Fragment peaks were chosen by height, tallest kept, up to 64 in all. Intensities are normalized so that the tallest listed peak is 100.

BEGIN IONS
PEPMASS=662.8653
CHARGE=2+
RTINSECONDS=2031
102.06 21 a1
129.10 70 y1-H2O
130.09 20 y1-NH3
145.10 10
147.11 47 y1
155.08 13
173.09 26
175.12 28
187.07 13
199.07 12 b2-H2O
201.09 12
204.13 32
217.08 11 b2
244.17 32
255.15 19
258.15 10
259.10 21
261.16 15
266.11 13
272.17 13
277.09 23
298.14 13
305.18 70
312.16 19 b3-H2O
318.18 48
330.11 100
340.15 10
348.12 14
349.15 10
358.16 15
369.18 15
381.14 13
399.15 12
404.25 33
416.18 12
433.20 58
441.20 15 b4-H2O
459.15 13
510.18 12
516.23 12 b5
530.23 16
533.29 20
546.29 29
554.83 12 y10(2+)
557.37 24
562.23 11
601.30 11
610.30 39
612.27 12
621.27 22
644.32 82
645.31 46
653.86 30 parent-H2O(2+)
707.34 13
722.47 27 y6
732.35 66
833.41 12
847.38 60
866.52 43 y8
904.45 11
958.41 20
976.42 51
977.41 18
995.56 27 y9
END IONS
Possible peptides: {"ESLEGSPRPPKK": "99%"}
Calculated monoisotopic mass: 1323.7147 Da; Precursor error: +1.0 ppm; Intensity explained: 22%; Cleavages seen: 6 of 11; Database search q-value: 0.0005; Source protein: Adipocyte enhancer-binding protein 1 (AEBP1, Q8IUX7); Order taken from the database: E1-S2, P7-K11

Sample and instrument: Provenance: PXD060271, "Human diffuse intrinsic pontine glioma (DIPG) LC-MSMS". The sample originates from Homo sapiens. Digestion: trypsin. Peptides were fragmented with HCD and the spectra were recorded on Q Exactive HF.